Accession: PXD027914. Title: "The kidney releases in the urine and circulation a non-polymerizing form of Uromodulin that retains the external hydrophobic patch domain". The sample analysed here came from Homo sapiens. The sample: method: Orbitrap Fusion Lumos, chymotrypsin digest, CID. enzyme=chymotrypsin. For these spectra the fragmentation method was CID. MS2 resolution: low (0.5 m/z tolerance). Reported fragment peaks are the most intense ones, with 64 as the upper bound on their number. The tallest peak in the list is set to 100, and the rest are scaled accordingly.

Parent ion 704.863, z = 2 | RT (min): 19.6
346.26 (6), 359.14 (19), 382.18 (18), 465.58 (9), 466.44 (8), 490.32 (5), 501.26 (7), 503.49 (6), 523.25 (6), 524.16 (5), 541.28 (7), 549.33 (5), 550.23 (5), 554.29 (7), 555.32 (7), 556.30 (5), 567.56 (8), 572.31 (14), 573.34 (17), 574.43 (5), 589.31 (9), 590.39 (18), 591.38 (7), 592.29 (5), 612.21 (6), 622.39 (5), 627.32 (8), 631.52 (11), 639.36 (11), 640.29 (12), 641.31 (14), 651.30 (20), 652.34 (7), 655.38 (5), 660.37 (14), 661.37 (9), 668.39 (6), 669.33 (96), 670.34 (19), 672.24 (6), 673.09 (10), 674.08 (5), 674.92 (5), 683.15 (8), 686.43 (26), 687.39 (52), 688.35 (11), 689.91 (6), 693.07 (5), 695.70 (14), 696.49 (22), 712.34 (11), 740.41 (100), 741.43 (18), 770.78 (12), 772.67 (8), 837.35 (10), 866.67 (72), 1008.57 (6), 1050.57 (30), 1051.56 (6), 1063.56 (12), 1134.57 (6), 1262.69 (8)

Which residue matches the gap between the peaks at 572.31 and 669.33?
The difference is 97.02, which corresponds to proline (P), residue mass 97.05.

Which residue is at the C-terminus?
It is lysine (K).

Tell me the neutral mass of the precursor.
1407.711 Da, obtained as 2 × (m/z − 1.00728).

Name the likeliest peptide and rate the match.
SRDPNGLPPEAQK
Probability: 99%

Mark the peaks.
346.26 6 y(3)
359.14 19 b(3)
382.18 18 none
465.58 9 none
466.44 8 none
490.32 5 none
501.26 7 none
503.49 6 none
523.25 6 none
524.16 5 none
541.28 7 none
549.33 5 none
550.23 5 none
554.29 7 y(5)-H2O
555.32 7 y(5)-NH3
556.30 5 none
567.56 8 none
572.31 14 y(5)
573.34 17 none
574.43 5 none
589.31 9 none
590.39 18 none
591.38 7 none
592.29 5 none
612.21 6 none
622.39 5 none
627.32 8 b(6)
631.52 11 none
639.36 11 none
640.29 12 none
641.31 14 none
651.30 20 y(6)-H2O
652.34 7 none
655.38 5 none
660.37 14 none
661.37 9 none
668.39 6 none
669.33 96 y(6)
670.34 19 y(6) 13C
672.24 6 none
673.09 10 none
674.08 5 none
674.92 5 none
683.15 8 none
686.43 26 none
687.39 52 none
688.35 11 none
689.91 6 none
693.07 5 none
695.70 14 precursor-H2O^2+
696.49 22 none
712.34 11 a(7)
740.41 100 b(7)
741.43 18 b(7) 13C
770.78 12 none
772.67 8 none
837.35 10 b(8)
866.67 72 none
1008.57 6 none
1050.57 30 y(10)
1051.56 6 y(10) 13C
1063.56 12 b(10)
1134.57 6 b(11)
1262.69 8 b(12)